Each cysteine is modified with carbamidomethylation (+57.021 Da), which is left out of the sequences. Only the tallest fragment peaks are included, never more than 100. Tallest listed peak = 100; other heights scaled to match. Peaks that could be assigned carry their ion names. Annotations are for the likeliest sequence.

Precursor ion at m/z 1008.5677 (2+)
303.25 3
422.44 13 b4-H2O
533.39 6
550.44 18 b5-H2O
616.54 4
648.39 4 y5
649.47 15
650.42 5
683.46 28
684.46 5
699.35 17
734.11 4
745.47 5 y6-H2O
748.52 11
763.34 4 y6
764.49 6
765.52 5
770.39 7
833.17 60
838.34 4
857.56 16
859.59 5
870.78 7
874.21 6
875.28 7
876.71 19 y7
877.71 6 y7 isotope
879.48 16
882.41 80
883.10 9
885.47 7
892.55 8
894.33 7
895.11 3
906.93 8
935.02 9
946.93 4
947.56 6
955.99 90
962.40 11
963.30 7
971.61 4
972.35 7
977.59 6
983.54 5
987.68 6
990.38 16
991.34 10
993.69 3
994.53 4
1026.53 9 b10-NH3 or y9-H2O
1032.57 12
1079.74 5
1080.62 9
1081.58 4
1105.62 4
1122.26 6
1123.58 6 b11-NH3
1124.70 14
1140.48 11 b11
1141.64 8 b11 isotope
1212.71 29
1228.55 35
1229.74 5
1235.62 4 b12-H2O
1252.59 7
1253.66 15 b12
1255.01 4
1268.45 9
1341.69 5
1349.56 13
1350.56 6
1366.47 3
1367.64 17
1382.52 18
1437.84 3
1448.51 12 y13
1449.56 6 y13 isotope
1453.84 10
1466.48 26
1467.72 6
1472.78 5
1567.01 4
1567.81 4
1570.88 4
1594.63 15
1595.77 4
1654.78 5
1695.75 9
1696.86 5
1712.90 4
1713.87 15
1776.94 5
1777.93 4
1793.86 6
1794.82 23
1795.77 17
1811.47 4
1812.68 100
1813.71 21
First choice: KPITKTVFGAPLDVLCEK
ID confidence: less likely
Runners-up: KPITKVTFGAPLDVLCEK (less likely); KPITKTVFGPALDVLCEK (less likely)
Two adjacent residues could be the other way round.

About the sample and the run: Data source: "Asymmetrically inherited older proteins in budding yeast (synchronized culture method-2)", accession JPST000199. Source organism: Saccharomyces cerevisiae. The sample: run type: fraction series; material: mother cells; time: one synchronized cell cycle from virgin G1 cells; fraction: 3. Digestion: trypsin. The experiment used LTQ Orbitrap as its mass spectrometer. Fragment m/z values are accurate only to about 0.5.